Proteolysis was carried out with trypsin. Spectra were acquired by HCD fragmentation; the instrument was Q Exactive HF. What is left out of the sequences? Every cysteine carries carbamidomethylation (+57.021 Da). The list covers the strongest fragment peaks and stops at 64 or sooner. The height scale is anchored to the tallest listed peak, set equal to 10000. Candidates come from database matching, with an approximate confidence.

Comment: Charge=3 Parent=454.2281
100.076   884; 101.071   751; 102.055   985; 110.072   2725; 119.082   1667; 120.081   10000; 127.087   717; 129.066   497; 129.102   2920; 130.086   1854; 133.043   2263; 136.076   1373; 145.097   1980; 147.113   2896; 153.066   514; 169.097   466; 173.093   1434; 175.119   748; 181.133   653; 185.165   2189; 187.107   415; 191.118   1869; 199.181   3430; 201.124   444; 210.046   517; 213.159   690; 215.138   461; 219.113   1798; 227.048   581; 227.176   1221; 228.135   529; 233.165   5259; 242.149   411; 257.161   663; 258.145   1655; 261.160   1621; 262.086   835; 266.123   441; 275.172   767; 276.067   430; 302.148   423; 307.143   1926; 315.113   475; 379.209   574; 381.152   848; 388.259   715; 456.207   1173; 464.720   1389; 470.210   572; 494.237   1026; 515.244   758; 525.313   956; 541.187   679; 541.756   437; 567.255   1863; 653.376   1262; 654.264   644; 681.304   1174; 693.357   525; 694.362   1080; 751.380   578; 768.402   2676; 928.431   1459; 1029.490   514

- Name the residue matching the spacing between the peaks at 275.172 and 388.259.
  Gap: 113.087 | Match: leucine or isoleucine (L/I) | Residue mass: 113.084

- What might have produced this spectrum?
  - IFATCN[+0.9840]GAHIQK: 99%

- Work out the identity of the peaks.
  imm(Q) 101.071, imm(H) 110.072, imm(F) 120.081, int. GA 129.066, y1-18 129.102, y1-17 130.086, imm(C(cam)) 133.043, int. AT-28 145.097, y1 147.113, int. AT 173.093, int. FA-28 191.118, int. FA 219.113, a2 233.165, int. IQ 242.149, y2-18 257.161, y2-17 258.145, b2 261.160, int. TC 262.086, y2 275.172, int. CN[+0.9840] 276.067, int. HIQ 379.209, int. N[+0.9840]GAH 381.152, y3 388.259, y8-17^2+ 456.207, y8^2+ 464.720, y9^2+ 515.244, y4 525.313, y10-18^2+ 541.756, y6 653.376, y7-17 751.380, y7 768.402, y8 928.431, y9 1029.490

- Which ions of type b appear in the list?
  b2.

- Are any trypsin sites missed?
  Zero missed sites.

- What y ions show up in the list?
  y1, y2, y3, y4, y6, y7, y8 and y9.

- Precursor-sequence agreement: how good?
  m/z (calc) = 454.2275; error = +1.4 ppm.